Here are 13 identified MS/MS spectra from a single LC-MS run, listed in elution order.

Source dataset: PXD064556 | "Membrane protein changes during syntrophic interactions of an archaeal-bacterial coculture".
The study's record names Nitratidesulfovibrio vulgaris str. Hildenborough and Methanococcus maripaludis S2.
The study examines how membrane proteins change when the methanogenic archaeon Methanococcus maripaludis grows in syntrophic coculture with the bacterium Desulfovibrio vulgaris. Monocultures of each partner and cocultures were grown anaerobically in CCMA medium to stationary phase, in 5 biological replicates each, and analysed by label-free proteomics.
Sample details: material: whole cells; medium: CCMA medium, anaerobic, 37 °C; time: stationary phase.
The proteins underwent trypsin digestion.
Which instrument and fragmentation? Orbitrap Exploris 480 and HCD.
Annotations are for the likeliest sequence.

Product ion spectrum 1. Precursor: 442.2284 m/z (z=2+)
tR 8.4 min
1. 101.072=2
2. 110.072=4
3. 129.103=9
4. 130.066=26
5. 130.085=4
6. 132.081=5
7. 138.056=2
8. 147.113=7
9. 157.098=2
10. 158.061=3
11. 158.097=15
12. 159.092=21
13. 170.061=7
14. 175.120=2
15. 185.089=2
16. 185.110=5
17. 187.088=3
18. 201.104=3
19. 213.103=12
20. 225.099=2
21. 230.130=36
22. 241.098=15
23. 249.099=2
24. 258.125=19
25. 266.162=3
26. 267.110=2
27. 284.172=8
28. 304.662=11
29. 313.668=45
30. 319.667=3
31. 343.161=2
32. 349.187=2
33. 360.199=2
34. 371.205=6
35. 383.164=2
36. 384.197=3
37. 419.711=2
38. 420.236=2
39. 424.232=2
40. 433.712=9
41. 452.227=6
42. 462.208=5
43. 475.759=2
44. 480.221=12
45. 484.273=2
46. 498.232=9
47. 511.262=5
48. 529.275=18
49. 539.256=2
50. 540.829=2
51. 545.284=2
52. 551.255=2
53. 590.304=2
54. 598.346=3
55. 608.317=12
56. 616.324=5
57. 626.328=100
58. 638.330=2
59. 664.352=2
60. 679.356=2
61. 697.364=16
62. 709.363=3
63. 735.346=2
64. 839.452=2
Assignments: 626.328 = y6, 313.668 = y6²⁺, 230.130 = a2, 159.092 = imm. W, 258.125 = b2, 529.275 = y5, 697.364 = y7, 480.221 = int. PSASH, 608.317 = y6-H2O, 304.662 = y6-H2O²⁺, 433.712 = prec-NH3²⁺, 129.103 = y1-H2O, 284.172 = y2, 147.113 = y1, 371.205 = y3, 511.262 = y5-H2O, 110.072 = imm. H, 130.085 = y1-NH3, 266.162 = y2-H2O, 679.356 = y7-H2O, 225.099 = int. SH, 343.161 = int. PSAS, 349.187 = y7²⁺, 424.232 = y4-H2O
Peptide call: WAPSASHK
ID confidence: 0.99
Could also be: nothing close
Error: +8.4 ppm | Matched intensity: 67%

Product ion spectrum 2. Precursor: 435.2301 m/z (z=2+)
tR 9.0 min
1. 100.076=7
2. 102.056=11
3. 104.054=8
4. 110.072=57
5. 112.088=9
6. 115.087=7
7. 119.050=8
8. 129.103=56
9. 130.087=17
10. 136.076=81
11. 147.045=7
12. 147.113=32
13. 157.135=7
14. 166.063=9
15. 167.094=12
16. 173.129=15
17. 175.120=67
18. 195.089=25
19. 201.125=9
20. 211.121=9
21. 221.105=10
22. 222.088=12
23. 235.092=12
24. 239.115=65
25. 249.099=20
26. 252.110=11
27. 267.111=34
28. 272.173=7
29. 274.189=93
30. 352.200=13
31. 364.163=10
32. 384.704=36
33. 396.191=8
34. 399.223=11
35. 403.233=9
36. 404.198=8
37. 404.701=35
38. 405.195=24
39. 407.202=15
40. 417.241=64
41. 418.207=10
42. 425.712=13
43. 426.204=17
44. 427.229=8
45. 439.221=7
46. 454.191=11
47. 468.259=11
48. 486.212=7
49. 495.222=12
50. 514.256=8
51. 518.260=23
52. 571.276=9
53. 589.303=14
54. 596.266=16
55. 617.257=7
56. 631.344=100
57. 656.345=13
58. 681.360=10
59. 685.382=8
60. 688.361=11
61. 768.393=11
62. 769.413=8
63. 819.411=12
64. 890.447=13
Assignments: 631.344 = y5, 274.189 = y2, 175.120 = y1, 239.115 = b2, 110.072 = imm. H, 384.704 = y6²⁺, 518.260 = y4, 596.266 = b5, 352.200 = b3, 495.222 = int. HLED, 102.056 = imm. E, 221.105 = b2-H2O, 112.088 = imm. R-NH3, 211.121 = a2
Peptide call: THLEDVR
ID confidence: 0.99
Could also be: nothing close
Error: +6.2 ppm | Matched intensity: 40%
Likely interfering peptide: YGGHAMVNEQAK (3+, m/z 435.54): 147.113 = y1, 486.212 = b5, 617.257 = b6, 688.361 = y6, 819.411 = y7, 890.447 = y8

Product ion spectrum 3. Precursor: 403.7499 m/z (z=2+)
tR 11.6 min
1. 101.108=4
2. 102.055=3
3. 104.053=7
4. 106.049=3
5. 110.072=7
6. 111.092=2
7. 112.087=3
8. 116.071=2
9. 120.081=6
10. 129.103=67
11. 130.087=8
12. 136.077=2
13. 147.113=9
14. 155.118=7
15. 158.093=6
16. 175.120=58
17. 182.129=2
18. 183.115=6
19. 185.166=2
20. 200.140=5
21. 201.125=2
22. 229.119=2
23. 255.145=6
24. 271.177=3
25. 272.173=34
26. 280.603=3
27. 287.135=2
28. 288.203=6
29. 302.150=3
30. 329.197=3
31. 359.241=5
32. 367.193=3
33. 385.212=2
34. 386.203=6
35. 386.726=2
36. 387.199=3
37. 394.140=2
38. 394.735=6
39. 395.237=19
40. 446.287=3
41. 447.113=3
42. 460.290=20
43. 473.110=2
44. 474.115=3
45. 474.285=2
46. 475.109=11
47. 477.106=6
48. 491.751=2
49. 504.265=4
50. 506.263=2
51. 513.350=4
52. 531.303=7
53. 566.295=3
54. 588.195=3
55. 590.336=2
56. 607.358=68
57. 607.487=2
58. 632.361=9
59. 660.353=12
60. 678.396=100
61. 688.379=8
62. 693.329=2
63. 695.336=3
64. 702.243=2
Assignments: 678.396 = y6, 607.358 = y5, 175.120 = y1, 460.290 = y4, 395.237 = prec-NH3²⁺, 183.115 = b2-NH3, 120.081 = imm. F, 158.093 = y1-NH3, 288.203 = y2, 359.241 = y3, 200.140 = b2, 101.108 = a1, 112.087 = imm. R-NH3, 271.177 = y2-NH3, 329.197 = b3-H2O, 182.129 = b2-H2O, 590.336 = y5-NH3
Peptide call: KAFTALR
ID confidence: 0.99
Could also be: nothing close
Error: +5.2 ppm | Matched intensity: 52%

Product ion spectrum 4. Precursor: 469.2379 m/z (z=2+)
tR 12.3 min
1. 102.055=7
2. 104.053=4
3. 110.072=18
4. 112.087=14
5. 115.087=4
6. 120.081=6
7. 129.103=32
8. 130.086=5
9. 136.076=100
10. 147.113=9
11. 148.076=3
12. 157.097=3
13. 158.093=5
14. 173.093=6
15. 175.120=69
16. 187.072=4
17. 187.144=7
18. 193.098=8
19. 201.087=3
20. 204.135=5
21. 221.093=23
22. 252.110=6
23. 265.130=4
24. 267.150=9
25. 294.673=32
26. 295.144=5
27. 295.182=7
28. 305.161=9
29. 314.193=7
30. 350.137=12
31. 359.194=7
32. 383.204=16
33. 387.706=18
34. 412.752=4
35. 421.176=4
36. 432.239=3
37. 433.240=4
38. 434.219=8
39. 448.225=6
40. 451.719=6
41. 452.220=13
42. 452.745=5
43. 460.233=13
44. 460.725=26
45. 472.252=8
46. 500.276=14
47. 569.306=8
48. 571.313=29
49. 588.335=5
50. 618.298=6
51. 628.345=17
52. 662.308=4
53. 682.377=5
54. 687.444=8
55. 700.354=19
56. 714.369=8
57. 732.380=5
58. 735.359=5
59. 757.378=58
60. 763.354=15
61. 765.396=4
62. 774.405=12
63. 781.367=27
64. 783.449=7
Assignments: 136.076 = imm. Y, 175.120 = y1, 757.378 = y6-NH3, 294.673 = y4²⁺, 571.313 = y4-NH3, 460.725 = prec-NH3²⁺, 221.093 = b2, 700.354 = y5-NH3, 387.706 = y6²⁺, 763.354 = b6, 112.087 = imm. R-NH3, 500.276 = y3-NH3, 460.233 = prec-H2O²⁺, 350.137 = b3, 774.405 = y6, 193.098 = a2, 102.055 = imm. E, 314.193 = y2-NH3, 359.194 = y5²⁺, 173.093 = int. EA-CO, 735.359 = a6, 158.093 = y1-NH3, 588.335 = y4, 421.176 = b4, 187.072 = int. GE, 201.087 = int. EA
Peptide call: YGEAWRR
ID confidence: 0.99
Could also be: nothing close
Error: +5.0 ppm | Matched intensity: 63%

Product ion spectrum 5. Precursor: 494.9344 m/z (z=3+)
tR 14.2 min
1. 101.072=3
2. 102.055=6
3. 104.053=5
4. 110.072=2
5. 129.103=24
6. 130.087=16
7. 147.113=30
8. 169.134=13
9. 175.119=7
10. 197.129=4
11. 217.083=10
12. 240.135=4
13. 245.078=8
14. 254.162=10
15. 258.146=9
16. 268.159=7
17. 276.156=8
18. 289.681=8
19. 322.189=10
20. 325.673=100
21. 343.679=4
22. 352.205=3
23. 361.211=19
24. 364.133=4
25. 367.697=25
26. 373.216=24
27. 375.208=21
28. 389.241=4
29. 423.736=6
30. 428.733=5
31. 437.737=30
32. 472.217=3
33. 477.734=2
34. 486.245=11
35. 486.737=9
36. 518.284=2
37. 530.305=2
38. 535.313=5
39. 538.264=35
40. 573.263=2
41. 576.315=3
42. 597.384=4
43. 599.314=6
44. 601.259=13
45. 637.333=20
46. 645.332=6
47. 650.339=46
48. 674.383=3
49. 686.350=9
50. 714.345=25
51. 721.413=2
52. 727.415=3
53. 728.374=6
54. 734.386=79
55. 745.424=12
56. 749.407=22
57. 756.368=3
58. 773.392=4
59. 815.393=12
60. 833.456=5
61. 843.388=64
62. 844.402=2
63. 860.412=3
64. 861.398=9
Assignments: 325.673 = b5²⁺, 734.386 = y6, 650.339 = b5, 538.264 = y4, 367.697 = y6²⁺, 749.407 = b6, 375.208 = b6²⁺, 637.333 = y5, 169.134 = int. VP-CO, 217.083 = int. SE, 322.189 = y2, 175.119 = y1, 268.159 = b4²⁺, 102.055 = imm. E, 423.736 = b7²⁺, 833.456 = y7, 535.313 = b4, 197.129 = int. VP, 101.072 = imm. Q, 518.284 = b4-NH3, 721.413 = a6, 110.072 = imm. H
Peptide call: LRQHDVPVSEFR
ID confidence: 0.99
Could also be: nothing close
Error: +5.0 ppm | Matched intensity: 50%

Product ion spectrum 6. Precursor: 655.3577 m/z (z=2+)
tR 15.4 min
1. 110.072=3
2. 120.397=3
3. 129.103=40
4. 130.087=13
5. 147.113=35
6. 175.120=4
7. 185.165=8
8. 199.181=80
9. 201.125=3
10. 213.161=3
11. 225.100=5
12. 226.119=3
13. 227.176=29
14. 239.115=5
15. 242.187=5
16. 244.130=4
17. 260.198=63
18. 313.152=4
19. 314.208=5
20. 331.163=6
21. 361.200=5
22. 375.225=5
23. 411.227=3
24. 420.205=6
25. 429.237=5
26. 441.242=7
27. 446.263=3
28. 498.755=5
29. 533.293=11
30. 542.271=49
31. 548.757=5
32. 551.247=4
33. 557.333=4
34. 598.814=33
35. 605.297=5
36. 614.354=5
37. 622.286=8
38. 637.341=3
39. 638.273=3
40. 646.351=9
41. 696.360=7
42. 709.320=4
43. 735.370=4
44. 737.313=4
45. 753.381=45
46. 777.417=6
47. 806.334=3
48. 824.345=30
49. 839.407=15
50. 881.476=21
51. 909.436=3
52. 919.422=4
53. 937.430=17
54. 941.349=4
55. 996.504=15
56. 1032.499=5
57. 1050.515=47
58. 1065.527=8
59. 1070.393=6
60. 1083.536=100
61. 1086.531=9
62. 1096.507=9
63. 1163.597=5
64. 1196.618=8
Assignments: 1083.536 = y10, 199.181 = a2, 260.198 = y2, 542.271 = y10²⁺, 1050.515 = b10, 753.381 = y7, 129.103 = y1-H2O, 147.113 = y1, 598.814 = y11²⁺, 227.176 = b2, 881.476 = y8, 996.504 = y9, 130.087 = y1-NH3, 533.293 = y5, 646.351 = prec-H2O²⁺, 1065.527 = y10-H2O, 1196.618 = y11, 441.242 = y8²⁺, 696.360 = y6, 331.163 = int. SDK, 777.417 = b7, 1032.499 = b10-H2O, 242.187 = y2-H2O, 498.755 = y9²⁺, 1163.597 = b11, 314.208 = b3, 429.237 = b4, 375.225 = y3, 614.354 = b6, 244.130 = int. DK, 735.370 = y7-H2O, 557.333 = b5, 313.152 = int. SDK-H2O, 411.227 = b4-H2O, 446.263 = y4, 201.125 = int. IS
Peptide call: IISDKGYSADIK
ID confidence: 0.99
Could also be: nothing close
Error: +6.3 ppm | Matched intensity: 79%

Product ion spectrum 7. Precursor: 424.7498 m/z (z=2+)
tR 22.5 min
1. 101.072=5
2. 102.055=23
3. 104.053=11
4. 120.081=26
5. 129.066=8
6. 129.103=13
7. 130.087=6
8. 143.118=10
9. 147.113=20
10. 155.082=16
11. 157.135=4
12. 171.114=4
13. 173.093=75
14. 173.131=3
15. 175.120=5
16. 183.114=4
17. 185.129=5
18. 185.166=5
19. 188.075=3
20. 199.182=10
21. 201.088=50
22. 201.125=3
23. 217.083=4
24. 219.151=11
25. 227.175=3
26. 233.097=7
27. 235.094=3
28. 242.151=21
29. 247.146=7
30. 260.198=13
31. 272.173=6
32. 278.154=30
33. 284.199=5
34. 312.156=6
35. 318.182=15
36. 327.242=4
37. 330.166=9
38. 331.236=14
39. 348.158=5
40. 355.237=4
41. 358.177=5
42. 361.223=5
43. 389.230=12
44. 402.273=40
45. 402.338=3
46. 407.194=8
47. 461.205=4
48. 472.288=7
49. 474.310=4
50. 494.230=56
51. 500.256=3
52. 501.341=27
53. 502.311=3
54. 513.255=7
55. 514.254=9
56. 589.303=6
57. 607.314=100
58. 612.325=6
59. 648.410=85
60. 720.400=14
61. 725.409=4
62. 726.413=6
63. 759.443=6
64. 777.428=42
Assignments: 648.410 = y6, 173.093 = a2, 201.088 = b2, 402.273 = y4, 501.341 = y5, 120.081 = imm. F, 102.055 = imm. E, 147.113 = y1, 318.182 = int. FVA, 331.236 = y3, 129.103 = y1-H2O, 260.198 = y2, 389.230 = y7²⁺, 219.151 = int. FV-CO, 143.118 = int. VA-CO, 247.146 = int. FV, 589.303 = b6, 130.087 = y1-NH3, 759.443 = y7-H2O, 348.158 = b3, 185.129 = int. AL, 157.135 = int. AL-CO, 171.114 = int. VA, 500.256 = b5-H2O
Peptide call: AEFVAALK
ID confidence: 0.99
Could also be: nothing close
Error: +5.5 ppm | Matched intensity: 51%
Likely interfering peptide: AGILSEMK (2+, m/z 424.73): 129.066 = b2, 242.151 = b3, 278.154 = y2, 355.237 = b4, 494.230 = y4, 607.314 = y5, 720.400 = y6

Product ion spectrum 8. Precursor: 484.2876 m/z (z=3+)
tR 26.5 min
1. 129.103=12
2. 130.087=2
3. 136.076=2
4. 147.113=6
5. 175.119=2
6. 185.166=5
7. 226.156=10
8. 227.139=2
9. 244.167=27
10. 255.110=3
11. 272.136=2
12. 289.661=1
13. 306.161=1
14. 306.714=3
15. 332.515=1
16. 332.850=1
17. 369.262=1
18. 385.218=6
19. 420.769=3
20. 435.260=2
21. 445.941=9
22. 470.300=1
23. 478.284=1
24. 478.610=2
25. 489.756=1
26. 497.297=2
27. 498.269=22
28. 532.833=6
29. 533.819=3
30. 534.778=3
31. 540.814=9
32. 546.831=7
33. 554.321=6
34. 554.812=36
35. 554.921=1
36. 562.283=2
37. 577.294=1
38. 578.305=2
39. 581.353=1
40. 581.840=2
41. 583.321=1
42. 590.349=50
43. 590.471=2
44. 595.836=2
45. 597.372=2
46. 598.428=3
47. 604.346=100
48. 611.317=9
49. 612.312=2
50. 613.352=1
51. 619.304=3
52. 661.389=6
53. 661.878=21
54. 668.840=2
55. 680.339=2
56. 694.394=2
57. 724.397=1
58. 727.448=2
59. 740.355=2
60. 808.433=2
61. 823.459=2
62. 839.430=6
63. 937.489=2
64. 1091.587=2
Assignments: 604.346 = b10²⁺, 554.812 = b9²⁺, 244.167 = y2, 498.269 = b8²⁺, 129.103 = y1-H2O, 226.156 = y2-H2O, 611.317 = b5, 445.941 = y11³⁺, 147.113 = y1, 385.218 = b3, 839.430 = b7, 533.819 = y9²⁺, 255.110 = b2-NH3, 306.714 = y5²⁺, 420.769 = y7²⁺, 595.836 = b10-NH3²⁺, 272.136 = b2, 227.139 = y2-NH3, 478.610 = prec-NH3³⁺, 130.087 = y1-NH3, 727.448 = y6, 1091.587 = b9-NH3, 581.353 = y10-H2O²⁺, 489.756 = b8-NH3²⁺, 369.262 = int. RLV, 306.161 = b5²⁺, 724.397 = b6, 478.284 = prec-H2O³⁺, 583.321 = a5
Peptide call: DRLPEIDRLVPK
ID confidence: 0.99
Could also be: nothing close
Error: +7.3 ppm | Matched intensity: 63%

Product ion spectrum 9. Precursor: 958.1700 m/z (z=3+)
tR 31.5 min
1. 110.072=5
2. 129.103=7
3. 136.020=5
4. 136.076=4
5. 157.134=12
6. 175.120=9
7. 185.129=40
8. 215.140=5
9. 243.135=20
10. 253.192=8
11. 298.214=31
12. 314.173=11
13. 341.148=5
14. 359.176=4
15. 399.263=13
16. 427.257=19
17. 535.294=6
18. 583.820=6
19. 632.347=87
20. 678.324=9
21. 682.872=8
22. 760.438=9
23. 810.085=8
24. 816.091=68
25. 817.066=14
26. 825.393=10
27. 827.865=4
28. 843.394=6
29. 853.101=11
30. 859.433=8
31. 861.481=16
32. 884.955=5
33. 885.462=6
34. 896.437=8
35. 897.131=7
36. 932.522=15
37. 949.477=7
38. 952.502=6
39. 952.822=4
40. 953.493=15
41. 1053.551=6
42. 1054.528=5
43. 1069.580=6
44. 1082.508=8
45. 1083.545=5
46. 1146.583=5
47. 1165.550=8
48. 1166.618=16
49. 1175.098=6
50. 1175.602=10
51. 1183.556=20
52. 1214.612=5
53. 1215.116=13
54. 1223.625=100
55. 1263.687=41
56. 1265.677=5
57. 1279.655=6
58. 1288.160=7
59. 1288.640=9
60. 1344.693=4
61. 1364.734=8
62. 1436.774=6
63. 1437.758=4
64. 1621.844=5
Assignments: 1223.625 = y24²⁺, 632.347 = y13²⁺, 1263.687 = y13, 185.129 = b2, 298.214 = b3, 243.135 = int. LE, 427.257 = b4, 861.481 = y9, 932.522 = y10, 953.493 = y18²⁺, 1215.116 = y24-NH3²⁺, 399.263 = a4, 157.134 = a2, 314.173 = int. ALE, 1175.602 = y23²⁺ isotope, 760.438 = y8, 175.120 = y1, 1364.734 = y14, 682.872 = y14²⁺, 583.820 = y12²⁺, 1053.551 = y20²⁺, 1175.098 = y23²⁺, 535.294 = y11²⁺, 1069.580 = y11, 1214.612 = y24-H2O²⁺, 215.140 = int. LE-CO, 110.072 = imm. H, 341.148 = int. EPGG, 1146.583 = y22²⁺, 1621.844 = y16, 359.176 = int. AWT, 1344.693 = y26²⁺
Peptide call: LALEPGGETVHFAWTPPHATGATGSLVR
ID confidence: 0.99
Could also be: nothing close
Error: +7.4 ppm | Matched intensity: 64%

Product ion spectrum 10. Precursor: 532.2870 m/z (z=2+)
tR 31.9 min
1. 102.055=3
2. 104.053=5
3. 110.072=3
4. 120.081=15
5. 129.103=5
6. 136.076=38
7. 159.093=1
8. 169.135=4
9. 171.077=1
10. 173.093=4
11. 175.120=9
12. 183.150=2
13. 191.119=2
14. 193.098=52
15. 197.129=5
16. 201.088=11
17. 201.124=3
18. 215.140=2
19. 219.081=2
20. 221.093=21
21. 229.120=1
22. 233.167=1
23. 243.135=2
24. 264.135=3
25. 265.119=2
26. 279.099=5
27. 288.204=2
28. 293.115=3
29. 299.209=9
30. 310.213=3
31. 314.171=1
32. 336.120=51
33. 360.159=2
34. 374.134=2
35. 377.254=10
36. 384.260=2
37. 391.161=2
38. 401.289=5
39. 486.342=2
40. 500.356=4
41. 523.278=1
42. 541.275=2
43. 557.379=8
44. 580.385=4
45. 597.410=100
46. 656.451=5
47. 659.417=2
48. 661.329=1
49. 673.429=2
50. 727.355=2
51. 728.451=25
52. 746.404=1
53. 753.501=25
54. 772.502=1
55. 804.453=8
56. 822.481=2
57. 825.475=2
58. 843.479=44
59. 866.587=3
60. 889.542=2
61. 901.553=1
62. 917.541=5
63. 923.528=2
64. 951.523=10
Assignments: 597.410 = y5, 193.098 = a2, 336.120 = b3, 843.479 = y7, 136.076 = imm. Y, 728.451 = y6, 221.093 = b2, 299.209 = y5²⁺, 175.120 = y1, 104.053 = imm. M, 197.129 = int. PV, 401.289 = y3, 279.099 = int. YD, 169.135 = int. PV-CO, 500.356 = y4, 580.385 = y5-NH3, 310.213 = int. PVL, 288.204 = y2, 384.260 = y3-NH3, 825.475 = y7-H2O, 523.278 = prec-H2O²⁺
Peptide call: GYDMPVLLR
ID confidence: 0.99
Could also be: nothing close
Error: +5.9 ppm | Matched intensity: 70%

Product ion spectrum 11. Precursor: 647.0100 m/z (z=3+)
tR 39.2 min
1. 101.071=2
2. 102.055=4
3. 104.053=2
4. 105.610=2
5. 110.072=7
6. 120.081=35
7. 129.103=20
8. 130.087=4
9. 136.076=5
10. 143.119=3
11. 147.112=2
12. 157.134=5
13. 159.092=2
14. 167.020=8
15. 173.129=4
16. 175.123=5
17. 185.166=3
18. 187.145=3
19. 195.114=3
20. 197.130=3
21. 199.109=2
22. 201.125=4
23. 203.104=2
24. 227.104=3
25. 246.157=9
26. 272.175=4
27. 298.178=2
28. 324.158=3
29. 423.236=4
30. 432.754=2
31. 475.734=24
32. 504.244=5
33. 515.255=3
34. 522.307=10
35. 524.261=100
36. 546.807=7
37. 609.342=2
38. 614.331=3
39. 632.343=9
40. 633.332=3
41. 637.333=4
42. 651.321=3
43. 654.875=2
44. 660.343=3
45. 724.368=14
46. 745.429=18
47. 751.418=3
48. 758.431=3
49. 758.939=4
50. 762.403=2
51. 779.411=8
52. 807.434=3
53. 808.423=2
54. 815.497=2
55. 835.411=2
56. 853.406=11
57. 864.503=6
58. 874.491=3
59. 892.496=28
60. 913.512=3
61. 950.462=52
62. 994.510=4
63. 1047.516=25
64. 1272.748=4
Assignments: 524.261 = y9²⁺, 950.462 = y8, 120.081 = imm. F, 892.496 = b8, 1047.516 = y9, 475.734 = y8²⁺, 745.429 = b7, 724.368 = y6, 853.406 = y7, 522.307 = y4, 632.343 = b6, 864.503 = a8, 637.333 = y5, 102.055 = imm. E, 423.236 = y3, 227.104 = int. PE, 324.158 = int. PPE, 515.255 = y9-H2O²⁺, 195.114 = int. PP, 614.331 = b6-H2O, 874.491 = b8-H2O, 199.109 = int. PE-CO
Peptide call: IKGFADLFPPESDVFTR
ID confidence: 0.99
Could also be: nothing close
Error: +10.0 ppm | Matched intensity: 68%

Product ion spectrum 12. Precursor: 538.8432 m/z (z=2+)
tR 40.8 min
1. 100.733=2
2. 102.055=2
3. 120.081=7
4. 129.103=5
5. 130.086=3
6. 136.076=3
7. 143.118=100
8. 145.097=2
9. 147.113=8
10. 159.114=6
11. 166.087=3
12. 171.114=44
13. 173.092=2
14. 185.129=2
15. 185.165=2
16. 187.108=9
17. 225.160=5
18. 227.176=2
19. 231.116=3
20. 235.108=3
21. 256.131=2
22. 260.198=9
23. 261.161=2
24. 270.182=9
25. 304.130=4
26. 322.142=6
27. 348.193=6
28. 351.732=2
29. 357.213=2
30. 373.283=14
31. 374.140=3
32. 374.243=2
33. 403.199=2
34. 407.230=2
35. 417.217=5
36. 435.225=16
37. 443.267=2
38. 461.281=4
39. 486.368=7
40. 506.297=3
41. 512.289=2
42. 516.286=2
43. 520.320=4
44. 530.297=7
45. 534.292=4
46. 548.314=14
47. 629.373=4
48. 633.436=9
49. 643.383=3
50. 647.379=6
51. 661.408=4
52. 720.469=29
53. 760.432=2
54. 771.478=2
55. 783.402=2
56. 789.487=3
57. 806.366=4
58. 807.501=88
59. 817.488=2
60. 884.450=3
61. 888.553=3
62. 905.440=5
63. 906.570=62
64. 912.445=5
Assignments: 143.118 = a2, 807.501 = y7, 906.570 = y8, 171.114 = b2, 720.469 = y6, 435.225 = int. SSFL, 373.283 = y3, 187.108 = int. VS, 633.436 = y5, 260.198 = y2, 270.182 = b3, 147.113 = y1, 120.081 = imm. F, 486.368 = y4, 322.142 = int. SSF, 159.114 = int. VS-CO, 348.193 = int. SFL, 129.103 = y1-H2O, 461.281 = int. SFLL, 304.130 = int. SSF-H2O, 789.487 = y7-H2O, 235.108 = int. SF, 130.086 = y1-NH3, 888.553 = y8-H2O, 374.243 = int. FLL, 817.488 = b8, 357.213 = b4, 261.161 = int. FL, 227.176 = int. LL, 351.732 = y6-H2O²⁺
Peptide call: GIVSSFLLLK
ID confidence: 0.99
Could also be: nothing close
Error: +7.2 ppm | Matched intensity: 80%

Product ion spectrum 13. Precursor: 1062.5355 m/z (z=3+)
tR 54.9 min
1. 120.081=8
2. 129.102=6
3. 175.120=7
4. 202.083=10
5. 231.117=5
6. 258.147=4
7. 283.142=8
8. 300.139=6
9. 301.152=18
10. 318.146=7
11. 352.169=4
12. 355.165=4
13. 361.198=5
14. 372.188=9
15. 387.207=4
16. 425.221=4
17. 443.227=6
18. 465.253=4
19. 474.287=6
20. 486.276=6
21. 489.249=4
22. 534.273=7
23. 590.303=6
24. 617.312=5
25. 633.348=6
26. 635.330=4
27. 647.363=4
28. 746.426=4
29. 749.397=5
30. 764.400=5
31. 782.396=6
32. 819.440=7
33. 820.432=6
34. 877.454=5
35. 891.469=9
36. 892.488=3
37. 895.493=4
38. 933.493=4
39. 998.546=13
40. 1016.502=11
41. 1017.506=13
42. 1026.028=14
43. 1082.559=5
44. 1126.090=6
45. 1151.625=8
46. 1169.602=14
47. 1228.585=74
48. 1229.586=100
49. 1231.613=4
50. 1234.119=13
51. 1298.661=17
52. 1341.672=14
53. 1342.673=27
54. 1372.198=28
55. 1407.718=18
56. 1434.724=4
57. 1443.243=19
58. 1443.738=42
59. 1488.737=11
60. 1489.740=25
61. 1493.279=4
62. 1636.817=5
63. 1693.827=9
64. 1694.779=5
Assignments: 301.152 = b3, 1298.661 = y23²⁺, 1026.028 = y18²⁺, 1169.602 = y21²⁺, 1234.119 = y22²⁺, 1017.506 = y18-NH3²⁺, 202.083 = b2, 372.188 = b4, 891.469 = y8, 1151.625 = y10, 283.142 = b3-H2O, 120.081 = imm. F, 175.120 = y1, 820.432 = y7, 1126.090 = y20²⁺, 443.227 = b5, 590.303 = b6, 749.397 = y6, 1082.559 = y19²⁺, 425.221 = b5-H2O, 933.493 = y16²⁺, 355.165 = b4-NH3, 258.147 = int. SVA, 489.249 = y4
Peptide call: NSVAAFEESSLGQLDRTNDFIAAFLNEAR
ID confidence: 0.90
Could also be: nothing close
Error: +13.2 ppm | Matched intensity: 28%